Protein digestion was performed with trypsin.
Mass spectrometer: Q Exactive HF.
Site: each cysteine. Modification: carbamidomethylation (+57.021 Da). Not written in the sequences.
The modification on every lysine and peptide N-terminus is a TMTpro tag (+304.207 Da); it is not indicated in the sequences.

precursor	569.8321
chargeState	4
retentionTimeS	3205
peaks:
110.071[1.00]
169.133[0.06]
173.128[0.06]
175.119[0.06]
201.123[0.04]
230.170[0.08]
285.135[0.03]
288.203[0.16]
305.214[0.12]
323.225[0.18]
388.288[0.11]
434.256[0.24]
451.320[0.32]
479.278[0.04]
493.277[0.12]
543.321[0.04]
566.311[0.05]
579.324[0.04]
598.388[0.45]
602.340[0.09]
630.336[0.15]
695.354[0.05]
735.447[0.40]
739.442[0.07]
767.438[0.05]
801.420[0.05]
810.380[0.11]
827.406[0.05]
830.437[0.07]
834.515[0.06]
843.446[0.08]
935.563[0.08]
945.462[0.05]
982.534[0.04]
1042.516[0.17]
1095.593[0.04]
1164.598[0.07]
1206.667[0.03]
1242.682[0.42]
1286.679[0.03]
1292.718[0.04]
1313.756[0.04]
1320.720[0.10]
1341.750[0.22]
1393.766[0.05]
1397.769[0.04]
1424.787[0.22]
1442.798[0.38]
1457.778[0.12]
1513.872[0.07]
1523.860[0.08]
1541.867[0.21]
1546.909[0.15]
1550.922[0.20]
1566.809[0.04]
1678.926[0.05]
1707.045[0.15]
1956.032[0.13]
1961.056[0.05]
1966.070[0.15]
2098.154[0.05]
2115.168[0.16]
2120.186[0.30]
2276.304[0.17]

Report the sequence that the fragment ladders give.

Precursor at m/z 569.8321 and 4+, hence neutral mass 2275.299 Da.

y ladder from the C-terminus, baseline water + proton = 19.018:
y1 451.320: +432.302 = K(+304.21)
y2 598.388: +147.068 = F
y3 735.447: +137.059 = H
y4 834.515: +99.068 = V
y5 935.563: +101.048 = T
The gap from the last y ion to the whole peptide (MH+) is 1340.74, which corresponds to a gap (residues unknown)

b ladder, read from the N-terminal end, beginning with a proton (1.007):
b2 479.278: +478.271 = a gap consistent with S + S, after taking off the terminal +304.21
b3 566.311: +87.033 = S
b4 695.354: +129.043 = E
b5 810.380: +115.026 = D
b6 1242.682: +432.302 = K(+304.21)
b7 1341.750: +99.068 = V
b8 1442.798: +101.048 = T
b9 1541.867: +99.069 = V
b10 1678.926: +137.059 = H
Mass difference, last b ion to MH+ minus H2O: 579.37 = maybe F + K(+304.21); order not shown

The steps fix [478.271]SEDKVTVHFK, where a mass stands for residues that they leave open.

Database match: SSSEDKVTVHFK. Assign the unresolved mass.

(tmtpro)-SS weighs 478.271, for the gap of 478.271.
Its calculated mass is 2275.299 Da, and the precursor gives 2275.299.

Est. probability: 99%
Marked peaks: 110.07 = imm(H); 173.13 = int VT-28; 201.12 = int VT; 285.14 = int HF; 305.21 = cleaved tag; 451.32 = y1; 479.28 = b2; 566.31 = b3; 598.39 = y2; 695.35 = b4; 735.45 = y3; 810.38 = b5; 834.52 = y4; 935.56 = y5; 1242.68 = b6; 1313.76 = a7; 1341.75 = b7; 1424.79 = b8-18; 1442.80 = b8; 1513.87 = a9; 1523.86 = b9-18; 1541.87 = b9; 1678.93 = b10; 2276.30 = prec